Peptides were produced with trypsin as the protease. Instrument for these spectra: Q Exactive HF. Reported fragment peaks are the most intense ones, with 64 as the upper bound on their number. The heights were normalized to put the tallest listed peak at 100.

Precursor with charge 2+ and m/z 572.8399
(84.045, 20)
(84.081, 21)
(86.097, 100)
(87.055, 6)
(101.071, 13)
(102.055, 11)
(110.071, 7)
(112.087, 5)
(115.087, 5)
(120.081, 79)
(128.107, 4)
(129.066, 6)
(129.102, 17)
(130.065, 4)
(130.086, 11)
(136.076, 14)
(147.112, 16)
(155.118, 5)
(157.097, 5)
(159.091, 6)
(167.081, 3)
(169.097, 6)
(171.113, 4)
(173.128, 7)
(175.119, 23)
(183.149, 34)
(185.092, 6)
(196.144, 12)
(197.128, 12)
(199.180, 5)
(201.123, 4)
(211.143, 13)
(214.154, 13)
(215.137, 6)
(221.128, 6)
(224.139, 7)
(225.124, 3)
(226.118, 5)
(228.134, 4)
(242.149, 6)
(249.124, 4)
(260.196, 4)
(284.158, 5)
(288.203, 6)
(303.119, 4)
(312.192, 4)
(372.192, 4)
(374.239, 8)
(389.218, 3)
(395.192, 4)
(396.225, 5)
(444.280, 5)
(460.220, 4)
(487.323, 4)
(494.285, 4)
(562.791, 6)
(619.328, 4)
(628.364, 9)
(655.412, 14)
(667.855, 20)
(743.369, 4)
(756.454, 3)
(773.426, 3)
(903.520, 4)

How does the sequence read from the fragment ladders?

Neutral precursor mass: 1143.665 Da, from m/z 572.8399 at charge 2+.

y series, read from the C-terminus, beginning at water plus a proton (19.018):
y1 147.112: +128.094 = K
y2 260.196: +113.084 = L/I
y3 374.239: +114.043 = N
y4 487.323: +113.084 = L/I
y6 655.412: +168.089 = a gap that fits A + P (order open)
y7 756.454: +101.042 = T
y8 903.520: +147.066 = F
From the final y ion to the full peptide (MH+): 241.15 = a gap that fits L/I + Q (order open)

Stepping through the b ions from the N-terminus, beginning from a proton (1.007):
b2 242.149: +241.142 = a gap that fits L/I + Q (order open)
b3 389.218: +147.069 = F

These singly charged ions give only part of the sequence: [241.142]FT[168.089]LNLK. Each L may be isoleucine.

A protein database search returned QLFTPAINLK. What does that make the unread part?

- QL: calculated 241.143, observed 241.142
- PA: calculated 168.090, observed 168.089
Total: 1143.665 Da calculated, 1143.665 Da from the precursor.

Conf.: 99%
Fragment ions:
84.045 imm Q-NH3
84.081 imm K-NH3
86.097 imm L/I
87.055 imm N
101.071 a1+
120.081 imm F
129.102 y1-H2O+
130.086 y1-NH3+
147.112 y1+
169.097 int(PA)
214.154 a2+
221.128 int(FT-CO)
224.139 b2-H2O+
225.124 b2-NH3+
228.134 int(IN)
242.149 b2+
249.124 int(FT)
260.196 y2+
372.192 b3-NH3+
374.239 y3+
389.218 b3+
396.225 int(PAIN)
487.323 y4+
655.412 y6+
756.454 y7+
903.520 y8+